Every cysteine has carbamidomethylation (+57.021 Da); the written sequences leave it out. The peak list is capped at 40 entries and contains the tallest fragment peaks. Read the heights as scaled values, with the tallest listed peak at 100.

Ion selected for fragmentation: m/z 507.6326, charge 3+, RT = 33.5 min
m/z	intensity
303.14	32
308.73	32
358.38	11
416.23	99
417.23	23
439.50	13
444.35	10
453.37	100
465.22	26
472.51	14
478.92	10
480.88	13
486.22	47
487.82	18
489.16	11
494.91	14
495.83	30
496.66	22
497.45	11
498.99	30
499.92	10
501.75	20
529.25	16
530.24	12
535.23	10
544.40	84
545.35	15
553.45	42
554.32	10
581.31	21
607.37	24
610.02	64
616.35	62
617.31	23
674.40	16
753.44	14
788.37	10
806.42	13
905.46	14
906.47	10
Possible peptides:
1. ELHIIEAVSILQR (confidence 0.90)
Theoretical neutral mass: 1519.8722 Da
Precursor mass error: +2.5 ppm
Explained intensity: 65%
Backbone bonds with an ion: 5 of 12
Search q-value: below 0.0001
Protein's organism: Eubacterium limosum
Marked peaks: y2 = 303.14, y5++ = 308.73, y6++ = 358.38, y3 = 416.23, y3 13C = 417.23, b8-H2O++ = 444.35, b8++ = 453.37, b9-H2O++ = 487.82, prec-H2O+++ = 501.75, y4 = 529.25, b10-H2O++ = 544.40, b10++ = 553.45, b11++ = 610.02, y5 = 616.35, y5 13C = 617.31, b7-H2O = 788.37, b7 = 806.42, b8 = 905.46, b8 13C = 906.47

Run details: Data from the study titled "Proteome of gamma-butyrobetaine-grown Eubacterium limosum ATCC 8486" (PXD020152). Taxon: Eubacterium limosum. Experimental condition: strain: ATCC 8486; genome: CP019962.1; material: cells; treatment: gamma-butyrobetaine as growth substrate; dose: 50 mM; medium: defined anaerobic low salt medium. For digestion, trypsin was used. The data come from Orbitrap Fusion. Fragment m/z values are accurate only to about 0.5.